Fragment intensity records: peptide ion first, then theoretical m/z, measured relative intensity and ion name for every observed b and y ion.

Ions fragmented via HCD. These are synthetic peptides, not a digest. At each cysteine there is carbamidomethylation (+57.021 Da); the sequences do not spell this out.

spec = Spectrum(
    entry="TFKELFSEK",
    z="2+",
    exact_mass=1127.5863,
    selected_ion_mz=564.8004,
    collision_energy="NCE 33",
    Mz=[147.113, 249.123, 276.155, 363.187, 377.218, 440.742, 506.261, 510.256, 514.277, 619.345, 623.340, 752.383, 766.413, 853.445, 880.477, 1027.546],
    intensity=[40, 13, 8, 24, 3, 44, 11, 24, 29, 6, 35, 89, 5, 3, 100, 8],
    annotation=["y1", "b2", "y2", "y3", "b3", "y7^2+", "b4", "y4", "y8^2+", "b5", "y5", "y6", "b6", "b7", "y7", "y8"]
)

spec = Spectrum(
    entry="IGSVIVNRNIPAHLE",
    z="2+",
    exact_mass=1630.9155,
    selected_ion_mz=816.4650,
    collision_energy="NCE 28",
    Mz=[148.060, 171.113, 258.145, 261.145, 357.213, 398.203, 469.241, 470.297, 477.280, 533.822, 566.293, 569.366, 582.348, 617.867, 638.362, 679.377, 686.396, 687.896, 731.412, 742.938, 759.923, 839.510, 949.521, 953.553, 1063.564, 1066.637, 1162.633, 1234.727, 1275.717, 1371.786],
    intensity=[3, 1, 6, 5, 11, 31, 5, 5, 2, 3, 70, 1, 2, 4, 6, 3, 100, 3, 7, 56, 10, 3, 3, 9, 12, 72, 14, 38, 7, 4],
    annotation=["y1", "b2", "b3", "y2", "b4", "y3", "y4", "b5", "b9^2+", "b10^2+", "y5", "b6", "b11^2+", "b12^2+", "y11^2+", "y6", "b13^2+", "y12^2+", "y13^2+", "b14^2+", "y14^2+", "b8", "y8", "b9", "y9", "b10", "y10", "b12", "y11", "b13"]
)

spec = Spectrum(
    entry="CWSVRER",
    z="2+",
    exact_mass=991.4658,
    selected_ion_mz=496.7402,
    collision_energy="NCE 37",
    Mz=[175.119, 280.169, 304.162, 347.117, 416.725, 434.149, 460.263, 646.363, 689.319, 818.361],
    intensity=[100, 7, 19, 28, 17, 17, 7, 35, 22, 13],
    annotation=["y1", "y4^2+", "y2", "b2", "y6^2+", "b3", "y3", "y5", "b5", "b6"]
)

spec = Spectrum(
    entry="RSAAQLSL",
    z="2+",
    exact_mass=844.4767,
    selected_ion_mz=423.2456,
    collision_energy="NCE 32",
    Mz=[132.102, 193.611, 219.134, 257.640, 315.178, 357.698, 386.215, 514.273, 627.357, 714.389],
    intensity=[26, 1, 35, 8, 6, 3, 33, 100, 37, 15],
    annotation=["y1", "b4^2+", "y2", "b5^2+", "b3", "b7^2+", "b4", "b5", "b6", "b7"]
)

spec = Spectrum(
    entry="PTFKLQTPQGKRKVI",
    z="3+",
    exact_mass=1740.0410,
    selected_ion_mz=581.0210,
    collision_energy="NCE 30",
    Mz=[132.102, 199.108, 231.170, 408.734, 463.301, 513.825, 549.801, 577.854, 634.396, 698.443, 700.483, 715.414, 771.978, 816.461, 822.501, 925.594],
    intensity=[12, 32, 4, 4, 52, 12, 8, 20, 60, 56, 20, 12, 100, 16, 68, 36],
    annotation=["y1", "b2", "y2", "b7^2+", "y8^2+", "y9^2+", "b10^2+", "y10^2+", "y11^2+", "y12^2+", "y6", "b6", "y13^2+", "b7", "y14^2+", "y8"]
)

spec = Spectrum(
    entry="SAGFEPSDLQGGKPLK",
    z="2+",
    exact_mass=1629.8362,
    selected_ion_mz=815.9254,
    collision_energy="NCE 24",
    Mz=[147.113, 159.076, 216.098, 357.250, 363.166, 485.345, 492.209, 542.366, 570.325, 589.262, 599.388, 634.846, 708.380, 727.446, 736.891, 772.409, 791.321, 840.530, 904.405, 955.557, 1032.463, 1042.589, 1139.642, 1268.684, 1274.601, 1472.774, 1484.738],
    intensity=[3, 4, 10, 19, 14, 2, 30, 1, 29, 2, 9, 13, 7, 5, 27, 4, 5, 9, 3, 3, 3, 5, 100, 16, 5, 2, 1],
    annotation=["y1", "b2", "b3", "y3", "b4", "y4", "b5", "y5", "y11^2+", "b6", "y6", "y12^2+", "y13^2+", "y7", "y14^2+", "y15^2+", "b8", "y8", "b9", "y9", "b10", "y10", "y11", "y12", "b13", "y14", "b15"]
)

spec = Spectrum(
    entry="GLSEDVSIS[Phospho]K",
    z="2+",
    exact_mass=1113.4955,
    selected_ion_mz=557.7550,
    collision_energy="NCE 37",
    Mz=[147.113, 171.113, 258.145, 314.111, 514.227, 613.296, 728.323, 944.397],
    intensity=[37, 100, 33, 38, 25, 20, 13, 12],
    annotation=["y1", "b2", "b3", "y2", "y4", "y5", "y6", "y8"]
)

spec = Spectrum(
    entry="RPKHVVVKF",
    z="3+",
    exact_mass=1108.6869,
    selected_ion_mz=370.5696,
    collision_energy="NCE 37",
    Mz=[166.086, 246.663, 254.161, 260.161, 294.181, 296.197, 309.695, 359.230, 364.726, 382.256, 393.250, 408.764, 492.318, 519.315, 591.386, 618.383, 717.452, 816.520],
    intensity=[100, 13, 62, 17, 75, 52, 85, 36, 2, 49, 14, 3, 21, 76, 16, 58, 22, 5],
    annotation=["y1", "y4^2+", "b2", "b4^2+", "y2", "y5^2+", "b5^2+", "b6^2+", "y6^2+", "b3", "y3", "b7^2+", "y4", "b4", "y5", "b5", "b6", "b7"]
)

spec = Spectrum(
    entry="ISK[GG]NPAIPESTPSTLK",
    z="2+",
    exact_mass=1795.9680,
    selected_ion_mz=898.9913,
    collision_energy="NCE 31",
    Mz=[147.113, 260.197, 443.261, 545.329, 557.304, 646.377, 725.394, 798.933, 838.478, 842.449, 959.504, 1072.589, 1143.626, 1240.678, 1354.721],
    intensity=[2, 1, 8, 16, 12, 3, 7, 2, 19, 2, 100, 10, 5, 50, 10],
    annotation=["y1", "y2", "b3", "y5", "b4", "y6", "b6", "y14^2+", "b7", "y15^2+", "y9", "y10", "y11", "y12", "y13"]
)

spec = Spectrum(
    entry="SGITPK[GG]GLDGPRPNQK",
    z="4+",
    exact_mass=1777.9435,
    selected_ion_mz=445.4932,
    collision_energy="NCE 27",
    Mz=[145.061, 147.113, 258.145, 275.171, 342.189, 359.193, 398.725, 441.909, 456.245, 464.253, 474.260, 486.267, 502.267, 507.943, 512.780, 541.291, 545.637, 564.644, 569.299, 642.368, 647.349, 662.360, 695.875, 710.886, 761.410, 796.442, 911.469],
    intensity=[9, 10, 13, 1, 1, 17, 41, 4, 19, 17, 100, 1, 5, 45, 6, 69, 5, 2, 2, 2, 3, 10, 1, 35, 7, 5, 2],
    annotation=["b2", "y1", "b3", "y2", "y9^3+", "b4", "y7^2+", "y11^3+", "b5", "b13^3+", "y12^3+", "y4", "b14^3+", "y13^3+", "y9^2+", "y10^2+", "y14^3+", "y15^3+", "b11^2+", "y5", "b12^2+", "y11^2+", "b13^2+", "y12^2+", "y13^2+", "y7", "y8"]
)